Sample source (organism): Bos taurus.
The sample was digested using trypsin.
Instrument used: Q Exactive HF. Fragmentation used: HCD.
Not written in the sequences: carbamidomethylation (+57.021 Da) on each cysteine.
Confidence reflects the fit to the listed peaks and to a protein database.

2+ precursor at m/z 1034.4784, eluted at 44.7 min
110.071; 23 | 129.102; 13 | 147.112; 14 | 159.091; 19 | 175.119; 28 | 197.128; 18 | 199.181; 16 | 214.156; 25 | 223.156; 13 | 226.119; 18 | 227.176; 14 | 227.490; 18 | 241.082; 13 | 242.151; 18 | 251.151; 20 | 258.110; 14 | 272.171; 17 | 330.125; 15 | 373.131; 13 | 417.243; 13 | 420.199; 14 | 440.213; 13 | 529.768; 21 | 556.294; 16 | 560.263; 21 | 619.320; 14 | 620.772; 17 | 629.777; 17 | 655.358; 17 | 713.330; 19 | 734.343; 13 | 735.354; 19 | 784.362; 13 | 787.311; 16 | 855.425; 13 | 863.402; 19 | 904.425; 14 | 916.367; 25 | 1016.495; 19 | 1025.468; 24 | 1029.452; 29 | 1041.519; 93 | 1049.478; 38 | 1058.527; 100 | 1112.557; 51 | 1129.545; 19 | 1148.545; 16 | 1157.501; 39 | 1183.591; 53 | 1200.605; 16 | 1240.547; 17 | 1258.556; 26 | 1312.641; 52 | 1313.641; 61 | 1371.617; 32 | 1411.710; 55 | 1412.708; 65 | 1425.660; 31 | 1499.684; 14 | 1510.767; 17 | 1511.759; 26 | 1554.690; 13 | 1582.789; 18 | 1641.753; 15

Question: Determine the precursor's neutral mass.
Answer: 2066.942 Da [(m/z − 1.00728) × 2].

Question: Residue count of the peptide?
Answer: Length: 18 residues.

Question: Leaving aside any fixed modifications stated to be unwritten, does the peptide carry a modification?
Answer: No modification to report.

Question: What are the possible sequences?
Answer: QIANSEGGYVWQVTDMNR [firm, 99%]

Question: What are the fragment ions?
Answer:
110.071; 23 ? | 129.102; 13 ? | 147.112; 14 ? | 159.091; 19 Imm-W | 175.119; 28 y1 | 197.128; 18 ? | 199.181; 16 ? | 214.156; 25 a2 | 223.156; 13 ? | 226.119; 18 ? | 227.176; 14 ? | 227.490; 18 ? | 241.082; 13 ? | 242.151; 18 b2 | 251.151; 20 ? | 258.110; 14 ? | 272.171; 17 ? | 330.125; 15 ? | 373.131; 13 ? | 417.243; 13 ? | 420.199; 14 y3 | 440.213; 13 ? | 529.768; 21 ? | 556.294; 16 ? | 560.263; 21 ? | 619.320; 14 ? | 620.772; 17 ? | 629.777; 17 ? | 655.358; 17 ? | 713.330; 19 y12²⁺ | 734.343; 13 ? | 735.354; 19 y6 | 784.362; 13 ? | 787.311; 16 ? | 855.425; 13 ? | 863.402; 19 y7 | 904.425; 14 ? | 916.367; 25 ? | 1016.495; 19 ? | 1025.468; 24 precursor-H2O²⁺ | 1029.452; 29 ? | 1041.519; 93 ? | 1049.478; 38 y8 | 1058.527; 100 ? | 1112.557; 51 ? | 1129.545; 19 ? | 1148.545; 16 y9 | 1157.501; 39 ? | 1183.591; 53 ? | 1200.605; 16 ? | 1240.547; 17 ? | 1258.556; 26 ? | 1312.641; 52 ? | 1313.641; 61 ? | 1371.617; 32 ? | 1411.710; 55 ? | 1412.708; 65 ? | 1425.660; 31 y12 | 1499.684; 14 ? | 1510.767; 17 ? | 1511.759; 26 ? | 1554.690; 13 y13 | 1582.789; 18 ? | 1641.753; 15 y14
Apparently also in the isolation window: DRPSESDELQTIQEDSAAAPGAVDAMAAQK/3 at m/z 1034.48, with y1 147.112, y4 417.243, y6 619.320, y7 734.343, b8 916.367, b9 1029.452, y11 1058.527, b10 1157.501, y13 1200.605, b11 1258.556, b13 1499.684